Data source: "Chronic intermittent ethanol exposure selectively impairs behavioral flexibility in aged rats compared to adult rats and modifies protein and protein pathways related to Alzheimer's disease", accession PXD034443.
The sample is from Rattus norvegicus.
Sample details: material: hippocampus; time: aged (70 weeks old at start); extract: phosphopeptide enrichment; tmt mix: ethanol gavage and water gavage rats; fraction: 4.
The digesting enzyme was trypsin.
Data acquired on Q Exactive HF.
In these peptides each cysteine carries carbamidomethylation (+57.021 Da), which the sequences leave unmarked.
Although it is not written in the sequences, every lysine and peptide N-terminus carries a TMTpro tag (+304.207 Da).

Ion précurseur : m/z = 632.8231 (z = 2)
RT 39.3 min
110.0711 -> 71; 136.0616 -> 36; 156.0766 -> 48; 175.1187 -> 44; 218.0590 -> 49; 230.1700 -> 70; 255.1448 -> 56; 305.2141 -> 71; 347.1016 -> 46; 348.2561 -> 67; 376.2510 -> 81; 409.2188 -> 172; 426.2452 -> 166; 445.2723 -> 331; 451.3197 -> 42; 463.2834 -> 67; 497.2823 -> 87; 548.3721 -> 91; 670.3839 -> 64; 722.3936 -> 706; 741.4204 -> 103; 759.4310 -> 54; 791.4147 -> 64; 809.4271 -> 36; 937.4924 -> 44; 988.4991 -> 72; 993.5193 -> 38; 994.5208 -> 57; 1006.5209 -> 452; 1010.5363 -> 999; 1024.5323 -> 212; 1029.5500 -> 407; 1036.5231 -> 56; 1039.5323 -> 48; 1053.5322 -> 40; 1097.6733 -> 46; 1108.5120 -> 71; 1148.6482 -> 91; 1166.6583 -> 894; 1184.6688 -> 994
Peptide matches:
* AS[+79.9663]PGAAPGPR (prob. 99%)
Chemical formula: C45[13C]7H87N14[15N]2O18P | Calculated mass: 1263.6297 Da | Share of listed intensity explained: 28% | Bond coverage: 5 of 9 | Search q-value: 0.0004 | Precursor neutral mass: 1263.632 Da
Peak identities:
110.0711 -> 71 (?); 136.0616 -> 36 (?); 156.0766 -> 48 (?); 175.1187 -> 44 (y1); 218.0590 -> 49 (?); 230.1700 -> 70 (?); 255.1448 -> 56 (y2-NH3); 305.2141 -> 71 (intact tag); 347.1016 -> 46 (?); 348.2561 -> 67 (a1); 376.2510 -> 81 (b1); 409.2188 -> 172 (y4-NH3); 426.2452 -> 166 (y4); 445.2723 -> 331 (b2-H3PO4); 451.3197 -> 42 (?); 463.2834 -> 67 (?); 497.2823 -> 87 (y5); 548.3721 -> 91 (?); 670.3839 -> 64 (b5-H3PO4); 722.3936 -> 706 (y8); 741.4204 -> 103 (b6-H3PO4); 759.4310 -> 54 (?); 791.4147 -> 64 (y9-H3PO4); 809.4271 -> 36 (?); 937.4924 -> 44 (?); 988.4991 -> 72 (?); 993.5193 -> 38 (?); 994.5208 -> 57 (?); 1006.5209 -> 452 (?); 1010.5363 -> 999 (?); 1024.5323 -> 212 (?); 1029.5500 -> 407 (?); 1036.5231 -> 56 (?); 1039.5323 -> 48 (?); 1053.5322 -> 40 (?); 1097.6733 -> 46 (?); 1108.5120 -> 71 (?); 1148.6482 -> 91 (?); 1166.6583 -> 894 (?); 1184.6688 -> 994 (?)